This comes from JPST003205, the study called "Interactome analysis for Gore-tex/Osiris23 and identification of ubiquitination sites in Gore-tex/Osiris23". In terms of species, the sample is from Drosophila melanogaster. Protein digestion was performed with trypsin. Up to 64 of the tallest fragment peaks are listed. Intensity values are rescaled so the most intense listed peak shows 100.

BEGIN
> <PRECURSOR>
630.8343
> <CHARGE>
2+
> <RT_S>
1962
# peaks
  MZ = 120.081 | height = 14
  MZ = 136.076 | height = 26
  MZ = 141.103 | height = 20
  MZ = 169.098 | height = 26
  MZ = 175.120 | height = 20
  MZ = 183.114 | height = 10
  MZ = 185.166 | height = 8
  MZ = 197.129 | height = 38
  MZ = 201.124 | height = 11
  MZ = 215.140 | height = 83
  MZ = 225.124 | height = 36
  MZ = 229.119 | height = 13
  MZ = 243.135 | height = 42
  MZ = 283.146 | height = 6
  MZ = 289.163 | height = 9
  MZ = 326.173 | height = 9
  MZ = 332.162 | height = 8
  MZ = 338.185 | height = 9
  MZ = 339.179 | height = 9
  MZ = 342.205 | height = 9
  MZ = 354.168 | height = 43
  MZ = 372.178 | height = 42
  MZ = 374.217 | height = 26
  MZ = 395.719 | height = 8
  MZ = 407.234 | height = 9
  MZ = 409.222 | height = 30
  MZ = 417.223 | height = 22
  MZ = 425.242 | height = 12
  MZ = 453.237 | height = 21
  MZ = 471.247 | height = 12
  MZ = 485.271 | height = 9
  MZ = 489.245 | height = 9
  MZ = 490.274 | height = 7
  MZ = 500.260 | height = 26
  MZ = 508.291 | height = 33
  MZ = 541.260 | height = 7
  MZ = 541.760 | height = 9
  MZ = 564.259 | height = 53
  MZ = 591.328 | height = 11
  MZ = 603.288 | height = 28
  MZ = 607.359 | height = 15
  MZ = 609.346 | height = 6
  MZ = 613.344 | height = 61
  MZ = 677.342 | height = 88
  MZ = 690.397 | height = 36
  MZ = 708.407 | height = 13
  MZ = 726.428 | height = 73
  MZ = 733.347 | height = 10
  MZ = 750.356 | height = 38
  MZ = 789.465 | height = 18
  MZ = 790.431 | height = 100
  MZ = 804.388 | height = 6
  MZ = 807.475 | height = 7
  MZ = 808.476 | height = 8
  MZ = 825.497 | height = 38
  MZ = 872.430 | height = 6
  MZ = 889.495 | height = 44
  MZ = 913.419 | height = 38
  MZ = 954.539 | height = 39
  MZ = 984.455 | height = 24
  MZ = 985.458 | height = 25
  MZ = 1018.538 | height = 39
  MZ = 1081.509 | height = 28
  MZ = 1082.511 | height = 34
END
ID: ELEVLLM(ox)QNR
Estimated probability: 99%
Modifications: oxidation on M7
Calculated mass: 1259.6544 Da
Error: -0.3 ppm
Cleavages seen: 8 of 9
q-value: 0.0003
Neutral mass: 1259.654 Da
Labelled peaks:
y_1+	175.120
internal-EV-CO	201.124
a_2+	215.140
b_2-H2O+	225.124
internal-EV	229.119
b_2+	243.135
y_2+	289.163
y_5++	339.179
internal-LEV	342.205
b_3-H2O+	354.168
b_3+	372.178
y_6++	395.719
y_3+	417.223
b_4-H2O+	453.237
b_4+	471.247
y_4-CH4SO+	500.260
y_4+	564.259
y_5-CH4SO+	613.344
y_5+	677.342
y_6-CH4SO+	726.428
y_6+	790.431
y_7-CH4SO+	825.497
y_7+	889.495
y_8-CH4SO+	954.539
y_8+	1018.538